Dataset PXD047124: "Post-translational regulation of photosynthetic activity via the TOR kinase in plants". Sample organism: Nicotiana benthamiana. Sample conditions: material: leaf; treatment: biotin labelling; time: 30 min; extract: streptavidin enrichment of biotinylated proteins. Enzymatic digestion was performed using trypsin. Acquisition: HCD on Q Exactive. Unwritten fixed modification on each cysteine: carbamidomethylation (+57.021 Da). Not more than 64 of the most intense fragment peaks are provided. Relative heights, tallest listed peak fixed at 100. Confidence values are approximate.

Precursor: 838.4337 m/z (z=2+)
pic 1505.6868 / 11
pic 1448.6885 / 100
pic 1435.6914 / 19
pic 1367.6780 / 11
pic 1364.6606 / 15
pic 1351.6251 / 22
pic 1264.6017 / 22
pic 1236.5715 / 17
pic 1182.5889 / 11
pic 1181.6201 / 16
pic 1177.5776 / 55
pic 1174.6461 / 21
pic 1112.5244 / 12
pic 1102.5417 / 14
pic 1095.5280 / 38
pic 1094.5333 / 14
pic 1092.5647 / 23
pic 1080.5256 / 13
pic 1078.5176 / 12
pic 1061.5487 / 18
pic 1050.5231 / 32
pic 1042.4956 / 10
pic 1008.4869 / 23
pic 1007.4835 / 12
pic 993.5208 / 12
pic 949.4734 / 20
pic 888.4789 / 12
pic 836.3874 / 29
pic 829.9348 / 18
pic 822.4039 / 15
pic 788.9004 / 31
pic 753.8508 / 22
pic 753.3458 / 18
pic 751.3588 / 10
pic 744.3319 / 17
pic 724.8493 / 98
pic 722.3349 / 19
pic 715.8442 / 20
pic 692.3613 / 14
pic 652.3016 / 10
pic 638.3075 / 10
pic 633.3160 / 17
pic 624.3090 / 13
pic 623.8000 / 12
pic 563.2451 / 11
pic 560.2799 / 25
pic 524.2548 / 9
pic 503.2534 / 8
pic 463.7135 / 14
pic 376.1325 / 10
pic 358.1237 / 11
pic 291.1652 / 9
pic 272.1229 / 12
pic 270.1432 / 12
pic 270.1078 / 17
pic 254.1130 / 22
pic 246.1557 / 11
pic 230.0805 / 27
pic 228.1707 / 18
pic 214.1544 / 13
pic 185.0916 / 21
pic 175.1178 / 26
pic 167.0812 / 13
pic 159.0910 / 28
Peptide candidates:
  VKPSSPSELESLMGSK: 99%
Modified residues: none
Molecular formula: C71H122N18O26S
Monoisotopic mass: 1674.8498 Da
Intensity explained: 36%
Backbone bonds with an ion: 8 of 15
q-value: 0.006
Measured neutral mass: 1674.853 Da
Peak assignments:
b2 228.1707
int. PSS-H2O 254.1130
int. PSS 272.1229
y3 291.1652
y12-H2O²⁺ 623.8000
y14-H2O²⁺ 715.8442
y14²⁺ 724.8493
y7 751.3588
y15²⁺ 788.9004
y10 1080.5256
y11 1177.5776
y12 1264.6017
y13 1351.6251
b13-H2O 1367.6780
y14 1448.6885